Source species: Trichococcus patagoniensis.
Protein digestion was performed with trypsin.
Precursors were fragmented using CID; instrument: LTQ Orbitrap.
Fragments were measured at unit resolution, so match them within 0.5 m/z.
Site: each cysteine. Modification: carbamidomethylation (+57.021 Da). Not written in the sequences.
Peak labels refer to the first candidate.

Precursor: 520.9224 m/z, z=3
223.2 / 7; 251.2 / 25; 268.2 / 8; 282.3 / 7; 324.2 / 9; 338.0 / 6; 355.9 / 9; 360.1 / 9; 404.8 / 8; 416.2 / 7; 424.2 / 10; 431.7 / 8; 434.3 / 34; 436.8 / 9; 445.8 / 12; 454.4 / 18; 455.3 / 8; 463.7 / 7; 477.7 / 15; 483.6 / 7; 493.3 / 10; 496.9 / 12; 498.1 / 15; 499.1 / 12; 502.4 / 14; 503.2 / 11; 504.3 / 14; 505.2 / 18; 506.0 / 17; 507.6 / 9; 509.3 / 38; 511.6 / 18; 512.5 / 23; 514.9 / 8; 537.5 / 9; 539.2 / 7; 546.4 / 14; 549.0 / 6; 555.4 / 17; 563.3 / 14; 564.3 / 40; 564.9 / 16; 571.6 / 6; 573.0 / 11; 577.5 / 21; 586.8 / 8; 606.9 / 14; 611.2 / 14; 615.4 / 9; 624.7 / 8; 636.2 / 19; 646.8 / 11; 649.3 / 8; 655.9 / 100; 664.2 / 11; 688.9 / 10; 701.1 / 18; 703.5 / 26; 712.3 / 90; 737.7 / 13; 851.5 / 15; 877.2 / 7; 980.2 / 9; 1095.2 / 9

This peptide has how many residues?
Residues: 14.

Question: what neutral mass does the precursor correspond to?
Multiplying (m/z − 1.00728) by 3 gives a neutral mass of 1559.745 Da.

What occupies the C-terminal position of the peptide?
K = lysine.

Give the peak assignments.
223.2  a2
251.2  b2
338.0  b3
355.9  b6²⁺
416.2  y4-H2O
434.3  y4
454.4  b8-H2O²⁺
539.2  y10-H2O²⁺
555.4  b10-H2O²⁺
563.3  b5-H2O
564.3  b10²⁺
636.2  y6
655.9  y12²⁺
664.2  b12²⁺
712.3  y13²⁺
851.5  y8

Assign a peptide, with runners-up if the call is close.
HISKDENTSDLSSK
Posterior probability: 99%
Other possibilities: none close